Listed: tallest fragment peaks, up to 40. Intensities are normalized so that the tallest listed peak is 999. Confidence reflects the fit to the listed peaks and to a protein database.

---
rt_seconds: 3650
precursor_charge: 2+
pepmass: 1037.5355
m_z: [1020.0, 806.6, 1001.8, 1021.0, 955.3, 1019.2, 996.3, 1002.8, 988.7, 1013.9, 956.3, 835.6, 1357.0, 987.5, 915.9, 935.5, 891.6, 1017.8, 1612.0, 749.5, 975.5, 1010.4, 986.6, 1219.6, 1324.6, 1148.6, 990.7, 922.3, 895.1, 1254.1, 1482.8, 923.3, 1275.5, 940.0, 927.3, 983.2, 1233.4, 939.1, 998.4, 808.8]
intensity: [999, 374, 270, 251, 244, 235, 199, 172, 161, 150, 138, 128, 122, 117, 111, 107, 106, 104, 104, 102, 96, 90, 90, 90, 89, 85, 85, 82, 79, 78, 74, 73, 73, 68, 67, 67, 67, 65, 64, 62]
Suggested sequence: YEGLPSAHASLLTANLASMK
Confidence: good
Mods: none
Chemical formula: C91H148N24O29S
Calculated mass: 2073.0565 Da
Error: -0.0 ppm
Matched intensity: 18%
Backbone bonds with an ion: 6 of 19
Neutral mass: 2073.056 Da
Stretches of unproven order: Y1-E2, G3-L4, P5-A7, S10-L12, T13-K20
Peaks accounted for:
ion	m/z
y16²⁺	806.6
y8	835.6
y18²⁺	891.6
y11	1148.6
y12	1219.6
y13	1357.0
y16	1612.0

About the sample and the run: Proteolysis: trypsin. Fragmentation used: CID. Fragment m/z values are accurate only to about 0.5.